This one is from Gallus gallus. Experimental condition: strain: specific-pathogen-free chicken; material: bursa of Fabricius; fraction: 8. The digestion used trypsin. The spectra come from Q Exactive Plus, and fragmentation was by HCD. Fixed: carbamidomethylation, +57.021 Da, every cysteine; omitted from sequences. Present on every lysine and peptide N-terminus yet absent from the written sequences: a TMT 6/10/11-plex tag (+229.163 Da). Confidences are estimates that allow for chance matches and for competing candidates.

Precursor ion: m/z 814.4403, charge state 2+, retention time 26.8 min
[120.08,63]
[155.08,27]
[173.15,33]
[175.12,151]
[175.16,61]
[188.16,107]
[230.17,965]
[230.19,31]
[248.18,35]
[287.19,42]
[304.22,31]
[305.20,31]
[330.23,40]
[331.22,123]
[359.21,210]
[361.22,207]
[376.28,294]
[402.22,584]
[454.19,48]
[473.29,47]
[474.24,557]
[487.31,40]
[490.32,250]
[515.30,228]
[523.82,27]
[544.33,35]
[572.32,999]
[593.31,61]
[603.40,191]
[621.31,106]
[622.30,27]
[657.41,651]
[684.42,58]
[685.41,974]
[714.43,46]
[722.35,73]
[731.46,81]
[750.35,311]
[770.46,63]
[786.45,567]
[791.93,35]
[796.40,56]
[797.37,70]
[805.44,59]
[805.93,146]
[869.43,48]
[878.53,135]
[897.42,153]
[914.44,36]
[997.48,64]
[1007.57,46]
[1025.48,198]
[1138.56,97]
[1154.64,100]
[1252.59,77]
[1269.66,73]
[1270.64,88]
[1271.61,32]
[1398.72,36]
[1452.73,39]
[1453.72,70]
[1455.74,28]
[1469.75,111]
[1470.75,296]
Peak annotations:
376.28 y1
490.32 y2
603.40 y3
731.46 y4
878.53 y5
1007.57 y6
1154.64 y7
1269.66 y8
359.21 b1
474.24 b2
621.31 b3
750.35 b4
897.42 b5
1025.48 b6
1138.56 b7
473.29 y2-NH3
714.43 y4-NH3
331.22 a1
593.31 a3
722.35 a4
869.43 a5
997.48 a6
805.44 precursor-H2O++
805.93 precursor-NH3++
120.08 imm F
230.17 intact tag
Matches:
  EDFEFQLNK (prob. 0.99)
Formula: C69[13C]8H116N14[15N]2O22 | Calculated monoisotopic mass: 1626.8659 Da | Precursor mass error: +0.1 ppm | Cleavages seen: 8 of 8 | Source protein: SAMM50 sorting and assembly machinery component (SAMM50, E1C8A2) | Residues: 298-306